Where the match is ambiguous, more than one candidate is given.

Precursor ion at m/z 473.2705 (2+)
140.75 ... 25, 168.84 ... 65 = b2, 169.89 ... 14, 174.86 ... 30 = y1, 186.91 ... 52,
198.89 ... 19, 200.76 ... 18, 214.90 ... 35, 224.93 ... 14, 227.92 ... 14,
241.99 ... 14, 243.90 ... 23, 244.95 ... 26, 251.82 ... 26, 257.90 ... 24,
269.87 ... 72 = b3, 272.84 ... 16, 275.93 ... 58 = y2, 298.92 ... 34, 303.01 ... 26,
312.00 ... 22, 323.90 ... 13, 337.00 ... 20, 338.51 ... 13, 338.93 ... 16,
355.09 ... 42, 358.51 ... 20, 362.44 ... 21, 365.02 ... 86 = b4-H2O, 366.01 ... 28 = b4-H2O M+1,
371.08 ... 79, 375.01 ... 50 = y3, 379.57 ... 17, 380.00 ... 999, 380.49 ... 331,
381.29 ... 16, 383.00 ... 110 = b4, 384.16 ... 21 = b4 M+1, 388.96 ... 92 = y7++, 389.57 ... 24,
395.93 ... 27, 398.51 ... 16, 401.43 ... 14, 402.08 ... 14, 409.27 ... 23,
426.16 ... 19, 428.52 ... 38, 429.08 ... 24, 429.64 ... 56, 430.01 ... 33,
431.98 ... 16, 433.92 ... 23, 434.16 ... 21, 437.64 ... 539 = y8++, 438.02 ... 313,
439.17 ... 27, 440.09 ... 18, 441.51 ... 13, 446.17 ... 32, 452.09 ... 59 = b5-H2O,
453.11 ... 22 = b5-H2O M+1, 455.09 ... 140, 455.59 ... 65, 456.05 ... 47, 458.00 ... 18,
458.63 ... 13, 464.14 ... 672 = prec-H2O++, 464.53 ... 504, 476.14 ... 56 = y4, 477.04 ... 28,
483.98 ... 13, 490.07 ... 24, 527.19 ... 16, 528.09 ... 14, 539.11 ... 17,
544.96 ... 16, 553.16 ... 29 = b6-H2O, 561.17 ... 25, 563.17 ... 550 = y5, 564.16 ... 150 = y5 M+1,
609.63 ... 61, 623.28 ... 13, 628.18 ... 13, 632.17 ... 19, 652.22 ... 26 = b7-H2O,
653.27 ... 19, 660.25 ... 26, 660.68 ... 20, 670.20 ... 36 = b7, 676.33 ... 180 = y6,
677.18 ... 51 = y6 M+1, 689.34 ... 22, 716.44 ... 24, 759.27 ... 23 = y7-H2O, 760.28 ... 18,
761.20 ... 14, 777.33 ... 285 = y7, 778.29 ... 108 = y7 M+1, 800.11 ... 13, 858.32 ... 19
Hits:
1) APTLSTVTR (prob. 99%)
Precursor mass error: -2.8 ppm; Bond coverage: 8 of 8; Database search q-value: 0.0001

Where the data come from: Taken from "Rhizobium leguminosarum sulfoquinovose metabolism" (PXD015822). Origin (species): Rhizobium cf. leguminosarum. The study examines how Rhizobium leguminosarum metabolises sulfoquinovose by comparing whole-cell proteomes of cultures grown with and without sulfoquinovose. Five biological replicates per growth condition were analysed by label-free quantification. Experimental condition: material: whole cell lysate; treatment: sulfoquinovose. Cleavage enzyme: trypsin. Peptides were fragmented with CID and the spectra were recorded on LTQ Orbitrap Elite. The fragment scans are low resolution (about ±0.5 m/z).